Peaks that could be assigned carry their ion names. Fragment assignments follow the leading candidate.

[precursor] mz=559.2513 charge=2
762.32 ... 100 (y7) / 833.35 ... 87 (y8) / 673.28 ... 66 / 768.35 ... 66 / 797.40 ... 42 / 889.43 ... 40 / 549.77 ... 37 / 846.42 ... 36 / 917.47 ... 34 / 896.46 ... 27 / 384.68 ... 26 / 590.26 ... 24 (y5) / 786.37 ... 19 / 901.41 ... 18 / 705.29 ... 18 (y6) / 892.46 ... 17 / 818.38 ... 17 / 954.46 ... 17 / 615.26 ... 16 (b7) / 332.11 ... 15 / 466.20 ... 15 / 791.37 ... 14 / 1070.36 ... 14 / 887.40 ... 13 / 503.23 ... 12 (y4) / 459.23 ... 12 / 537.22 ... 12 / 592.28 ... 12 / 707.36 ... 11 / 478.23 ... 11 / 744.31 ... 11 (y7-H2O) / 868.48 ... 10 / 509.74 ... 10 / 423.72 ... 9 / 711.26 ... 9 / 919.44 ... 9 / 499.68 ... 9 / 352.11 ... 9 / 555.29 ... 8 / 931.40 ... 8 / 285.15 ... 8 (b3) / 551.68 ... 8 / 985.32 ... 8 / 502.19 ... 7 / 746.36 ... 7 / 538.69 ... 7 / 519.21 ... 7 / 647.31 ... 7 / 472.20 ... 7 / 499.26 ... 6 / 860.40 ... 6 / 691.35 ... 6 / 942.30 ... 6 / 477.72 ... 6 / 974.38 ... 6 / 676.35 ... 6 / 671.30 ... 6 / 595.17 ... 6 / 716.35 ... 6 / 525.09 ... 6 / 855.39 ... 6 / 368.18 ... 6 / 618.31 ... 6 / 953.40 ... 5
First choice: GNIAGDSPAC[Carbamidomethyl]R (high, 99%)
Mods: carbamidomethylation on C10 | Molecular formula: C43H72N16O17S | Precursor error: -9.1 ppm | Intensity explained: 25% | Bond coverage: 5 of 10 | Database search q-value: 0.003 | From protein: Importin subunit alpha (PDIGIT_LOCUS14396, A0A9W4UVN4)

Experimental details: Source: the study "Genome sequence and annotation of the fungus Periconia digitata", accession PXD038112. The sample material stems from Periconia digitata. The sample: strain: Y3 (CNCM I-4278); material: mycelium. The protease used was trypsin. Instrument for these spectra: timsTOF Pro.